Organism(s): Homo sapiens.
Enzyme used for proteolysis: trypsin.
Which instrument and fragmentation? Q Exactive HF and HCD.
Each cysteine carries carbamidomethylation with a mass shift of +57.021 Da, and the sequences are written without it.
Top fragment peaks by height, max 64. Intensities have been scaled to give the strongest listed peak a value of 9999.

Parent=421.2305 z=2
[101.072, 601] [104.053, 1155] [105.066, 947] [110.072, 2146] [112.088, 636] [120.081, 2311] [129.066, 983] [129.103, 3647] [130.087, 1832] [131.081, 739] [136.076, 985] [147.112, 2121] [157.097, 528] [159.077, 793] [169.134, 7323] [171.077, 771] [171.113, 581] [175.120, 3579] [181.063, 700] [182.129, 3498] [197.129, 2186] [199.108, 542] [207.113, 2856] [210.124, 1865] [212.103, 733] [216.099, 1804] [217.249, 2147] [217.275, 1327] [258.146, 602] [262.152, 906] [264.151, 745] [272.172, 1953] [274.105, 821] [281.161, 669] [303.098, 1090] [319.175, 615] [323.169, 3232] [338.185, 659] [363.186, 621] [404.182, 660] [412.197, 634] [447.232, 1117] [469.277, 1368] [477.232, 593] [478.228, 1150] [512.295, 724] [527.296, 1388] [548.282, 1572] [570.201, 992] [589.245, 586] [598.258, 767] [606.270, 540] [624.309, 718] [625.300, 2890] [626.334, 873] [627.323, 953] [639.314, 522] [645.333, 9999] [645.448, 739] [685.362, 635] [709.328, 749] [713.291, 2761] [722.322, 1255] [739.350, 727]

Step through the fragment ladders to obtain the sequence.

Precursor m/z = 421.2305, charge = 2+, neutral mass = 840.446 Da.

Stepping through the y ions from the C-terminus, beginning from water plus a proton (19.018):
y1 175.120: +156.102 = R
y2 262.152: +87.032 = S
y3 319.175: +57.023 = G
y4 447.232: +128.057 = Q
y5 548.282: +101.050 = T
y6 645.333: +97.051 = P
Gap between the last y ion and the whole peptide (MH+): 196.12 = possibly P + V (order not shown)

Reading, N- to C-terminus: [gap 196.12]PTQGSR (unresolved stretches are given as masses).

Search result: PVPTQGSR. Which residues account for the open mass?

196.12: PV, 196.121 by calculation
The whole peptide comes to 840.445 Da, against 840.446 measured.

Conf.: almost certain
Fragment matches:
immonium Q 101.072
immonium R-NH3 112.088
a2 169.134
y1 175.120
b2 197.129
y2 262.152
y3 319.175
y6^2 323.169
y4 447.232
y5 548.282
y6-H2O 627.323
y6 645.333